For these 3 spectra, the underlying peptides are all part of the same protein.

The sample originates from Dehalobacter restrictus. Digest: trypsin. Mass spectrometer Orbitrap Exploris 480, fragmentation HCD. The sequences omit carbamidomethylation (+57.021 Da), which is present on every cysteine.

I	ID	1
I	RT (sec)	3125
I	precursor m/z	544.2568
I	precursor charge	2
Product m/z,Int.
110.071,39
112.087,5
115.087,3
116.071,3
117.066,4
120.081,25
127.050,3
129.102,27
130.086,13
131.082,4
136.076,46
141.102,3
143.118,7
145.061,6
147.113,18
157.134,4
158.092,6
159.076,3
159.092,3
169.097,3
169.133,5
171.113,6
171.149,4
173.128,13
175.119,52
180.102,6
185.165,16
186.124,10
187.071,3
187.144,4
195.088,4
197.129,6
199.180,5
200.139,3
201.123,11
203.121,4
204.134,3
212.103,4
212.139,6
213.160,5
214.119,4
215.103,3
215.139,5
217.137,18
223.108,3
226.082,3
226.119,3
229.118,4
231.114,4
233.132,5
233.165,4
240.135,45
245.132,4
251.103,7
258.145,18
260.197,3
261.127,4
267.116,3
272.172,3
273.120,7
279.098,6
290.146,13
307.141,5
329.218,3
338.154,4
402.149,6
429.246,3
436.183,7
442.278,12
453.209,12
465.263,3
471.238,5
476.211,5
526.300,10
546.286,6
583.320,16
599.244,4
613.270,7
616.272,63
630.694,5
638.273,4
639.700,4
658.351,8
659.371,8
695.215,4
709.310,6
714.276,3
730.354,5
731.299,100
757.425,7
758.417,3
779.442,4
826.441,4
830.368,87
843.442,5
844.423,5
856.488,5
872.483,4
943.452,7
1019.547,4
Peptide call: GSIVDYYDR - very high, 99%
Fragment assignments:
- 112.09: imm R-NH3
- 117.07: a2
- 127.05: b2-H2O
- 136.08: imm Y
- 145.06: b2
- 158.09: y1-NH3
- 173.13: internal-SI-CO
- 175.12: y1
- 185.17: internal-IV-CO
- 201.12: internal-SI
- 213.16: internal-IV
- 215.10: internal-VD
- 240.14: b3-H2O
- 251.10: internal-DY-CO
- 258.15: b3
- 273.12: y2-NH3
- 279.10: internal-DY
- 290.15: y2
- 436.18: y3-NH3
- 453.21: y3
- 599.24: y4-NH3
- 616.27: y4
- 714.28: y5-NH3
- 731.30: y5
- 830.37: y6
- 943.45: y7

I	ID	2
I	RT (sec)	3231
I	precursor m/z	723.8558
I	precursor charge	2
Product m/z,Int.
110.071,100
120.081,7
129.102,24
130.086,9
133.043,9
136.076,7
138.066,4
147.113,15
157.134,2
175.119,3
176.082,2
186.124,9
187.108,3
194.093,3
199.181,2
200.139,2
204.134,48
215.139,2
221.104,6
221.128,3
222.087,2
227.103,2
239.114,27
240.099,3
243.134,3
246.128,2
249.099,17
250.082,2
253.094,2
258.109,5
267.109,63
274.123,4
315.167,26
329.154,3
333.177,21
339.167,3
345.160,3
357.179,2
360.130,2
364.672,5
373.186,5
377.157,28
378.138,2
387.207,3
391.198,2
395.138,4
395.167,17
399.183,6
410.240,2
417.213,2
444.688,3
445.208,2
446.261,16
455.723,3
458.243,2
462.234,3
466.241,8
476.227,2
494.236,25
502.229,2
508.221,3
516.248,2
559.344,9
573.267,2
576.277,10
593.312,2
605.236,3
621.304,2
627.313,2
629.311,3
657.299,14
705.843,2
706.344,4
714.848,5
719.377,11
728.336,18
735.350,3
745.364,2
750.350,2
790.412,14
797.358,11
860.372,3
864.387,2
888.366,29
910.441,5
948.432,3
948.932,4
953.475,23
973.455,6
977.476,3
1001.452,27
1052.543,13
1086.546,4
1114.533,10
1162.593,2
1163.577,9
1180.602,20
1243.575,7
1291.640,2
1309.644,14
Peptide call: HEQVYACLLEGK - very high, 99%
Fragment assignments:
- 110.07: imm H
- 129.10: y1-H2O
- 130.09: y1-NH3
- 133.04: imm C(cam)
- 136.08: imm Y
- 147.11: y1
- 186.12: y2-H2O
- 187.11: y2-NH3
- 204.13: y2
- 215.14: internal-LE-CO
- 239.11: a2
- 240.10: internal-EQ-H2O
- 243.13: internal-LE
- 246.13: internal-CL-CO
- 249.10: b2-H2O
- 258.11: internal-EQ
- 267.11: b2
- 274.12: internal-CL
- 315.17: y3-H2O
- 333.18: y3
- 339.17: internal-EQV-H2O
- 345.16: internal-ACL
- 357.18: internal-EQV
- 364.67: b6^2+
- 377.16: b3-H2O
- 378.14: b3-NH3
- 387.21: internal-CLL
- 391.20: internal-QVY
- 395.14: internal-YAC
- 395.17: b3
- 444.69: b7^2+
- 446.26: y4
- 458.24: internal-ACLL
- 462.23: internal-QVYA
- 466.24: a4
- 476.23: b4-H2O
- 494.24: b4
- 508.22: internal-YACL
- 516.25: internal-CLLE
- 559.34: y5
- 657.30: b5
- 714.85: p-H2O^2+
- 719.38: y6
- 728.34: b6
- 790.41: y7
- 860.37: a7
- 888.37: b7
- 953.48: y8
- 973.46: a8
- 1001.45: b8
- 1052.54: y9
- 1086.55: a9
- 1114.53: b9
- 1162.59: y10-H2O
- 1163.58: y10-NH3
- 1180.60: y10
- 1243.58: b10
- 1291.64: y11-H2O
- 1309.64: y11

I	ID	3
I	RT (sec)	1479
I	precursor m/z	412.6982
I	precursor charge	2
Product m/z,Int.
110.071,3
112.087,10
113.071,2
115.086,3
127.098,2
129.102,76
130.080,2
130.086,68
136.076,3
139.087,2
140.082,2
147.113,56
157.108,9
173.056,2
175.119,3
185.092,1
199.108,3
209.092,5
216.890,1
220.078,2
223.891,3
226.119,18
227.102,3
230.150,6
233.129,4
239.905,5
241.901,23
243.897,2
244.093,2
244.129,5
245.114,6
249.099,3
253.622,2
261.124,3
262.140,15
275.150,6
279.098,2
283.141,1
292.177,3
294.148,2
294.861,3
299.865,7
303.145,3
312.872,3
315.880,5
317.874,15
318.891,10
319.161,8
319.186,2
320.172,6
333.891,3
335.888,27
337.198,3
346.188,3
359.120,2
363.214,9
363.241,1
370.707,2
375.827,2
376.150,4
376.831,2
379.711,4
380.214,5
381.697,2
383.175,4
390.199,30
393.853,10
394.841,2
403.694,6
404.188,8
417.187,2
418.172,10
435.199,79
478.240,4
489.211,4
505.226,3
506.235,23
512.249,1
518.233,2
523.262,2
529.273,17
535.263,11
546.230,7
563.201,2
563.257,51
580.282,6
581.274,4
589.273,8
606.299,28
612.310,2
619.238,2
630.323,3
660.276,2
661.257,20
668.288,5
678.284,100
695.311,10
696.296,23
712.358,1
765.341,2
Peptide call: RYDAGDK - very high, 99%
Fragment assignments:
- 112.09: imm R-NH3
- 129.10: y1-H2O
- 130.09: y1-NH3
- 136.08: imm Y
- 147.11: y1
- 173.06: internal-GD
- 244.09: internal-DAG
- 244.13: y2-H2O
- 245.11: y2-NH3
- 253.62: b4^2+
- 262.14: y2
- 279.10: internal-YD
- 292.18: a2
- 303.15: b2-NH3
- 319.16: y3
- 320.17: b2
- 359.12: internal-DAGD
- 390.20: y4
- 403.69: p-H2O^2+
- 404.19: p-NH3^2+
- 417.19: b3-H2O
- 418.17: b3-NH3
- 435.20: b3
- 478.24: a4
- 489.21: b4-NH3
- 505.23: y5
- 506.24: b4
- 535.26: a5
- 546.23: b5-NH3
- 563.26: b5
- 660.28: b6-H2O
- 661.26: b6-NH3
- 668.29: y6
- 678.28: b6

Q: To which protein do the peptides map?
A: UTP--glucose-1-phosphate uridylyltransferase (galU, A0A857DJY5).

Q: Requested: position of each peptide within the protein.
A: GSIVDYYDR (61-69), HEQVYACLLEGK (239-250), RYDAGDK (251-257).

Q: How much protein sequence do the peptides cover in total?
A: Covered residues: 28/304 (9%).